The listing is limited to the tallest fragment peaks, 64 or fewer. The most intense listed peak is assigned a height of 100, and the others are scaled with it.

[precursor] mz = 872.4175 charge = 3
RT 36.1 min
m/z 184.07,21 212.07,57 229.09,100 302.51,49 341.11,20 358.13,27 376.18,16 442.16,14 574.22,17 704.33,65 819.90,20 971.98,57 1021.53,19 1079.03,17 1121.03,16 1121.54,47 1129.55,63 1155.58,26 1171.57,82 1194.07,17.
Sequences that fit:
- NNETDVNQSNISKPNQKPLTEMN (0.90)
Formula: C106H175N33O42S
Mass error: +0.5 ppm
Backbone bonds with an ion: 7 of 22
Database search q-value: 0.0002
Order not shown by the fragments: N7-K13, P14-K17, P18-N23
Ions assigned: 229.09 -> b2, 1171.57 -> y10, 704.33 -> y6, 1129.55 -> y20++, 212.07 -> b2-NH3, 971.98 -> y17++, 358.13 -> b3, 341.11 -> b3-NH3, 1021.53 -> y18++, 1079.03 -> y19++, 574.22 -> b5, 1194.07 -> y21++, 1121.03 -> y20-NH3++, 442.16 -> b4-NH3

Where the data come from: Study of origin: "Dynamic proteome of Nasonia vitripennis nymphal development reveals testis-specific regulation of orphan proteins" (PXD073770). The origin of the sample is Nasonia vitripennis. For digestion, trypsin was used. Which instrument? Q Exactive HF.